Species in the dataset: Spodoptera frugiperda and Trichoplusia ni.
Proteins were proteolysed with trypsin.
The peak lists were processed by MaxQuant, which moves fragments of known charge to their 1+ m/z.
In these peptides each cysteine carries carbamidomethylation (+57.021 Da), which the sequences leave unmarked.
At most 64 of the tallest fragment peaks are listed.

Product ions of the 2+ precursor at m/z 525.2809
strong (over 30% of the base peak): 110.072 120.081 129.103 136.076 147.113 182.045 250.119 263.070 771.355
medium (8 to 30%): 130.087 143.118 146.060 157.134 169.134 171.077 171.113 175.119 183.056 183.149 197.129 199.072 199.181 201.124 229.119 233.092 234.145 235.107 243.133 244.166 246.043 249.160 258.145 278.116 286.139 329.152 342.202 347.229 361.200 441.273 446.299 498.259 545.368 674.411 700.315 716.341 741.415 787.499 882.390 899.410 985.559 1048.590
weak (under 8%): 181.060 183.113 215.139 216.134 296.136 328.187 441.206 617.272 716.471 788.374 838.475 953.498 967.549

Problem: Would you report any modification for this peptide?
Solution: Yes. Present: oxidation on M2.

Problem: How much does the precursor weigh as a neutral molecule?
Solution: In daltons, 1048.547, from (m/z − 1.00728) × 2.

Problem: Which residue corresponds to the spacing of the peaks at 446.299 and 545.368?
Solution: Here the gap is 99.069, a match for valine (V) with its residue mass of 99.068.

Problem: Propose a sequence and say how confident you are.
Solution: DM[Oxidation]LEVVLSK
Confidence: 99%

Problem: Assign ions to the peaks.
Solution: 129.10 -> y(1)-H2O, 130.09 -> y(1)-NH3, 147.11 -> y(1), 199.07 -> b(2)-CH4SO, 215.14 -> y(4)-NH3^2+, 216.13 -> y(2)-H2O, 234.15 -> y(2), 263.07 -> b(2), 347.23 -> y(3), 446.30 -> y(4), 545.37 -> y(5), 674.41 -> y(6), 787.50 -> y(7)

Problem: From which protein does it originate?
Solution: SREBP regulating gene protein (SFRICE_006180, A0A2H1WY22, Spodoptera frugiperda), residues 161 to 169 (other genes whose proteins hold it: 1).

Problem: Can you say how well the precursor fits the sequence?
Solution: Theoretical m/z = 525.2810, thus error = -0.2 ppm.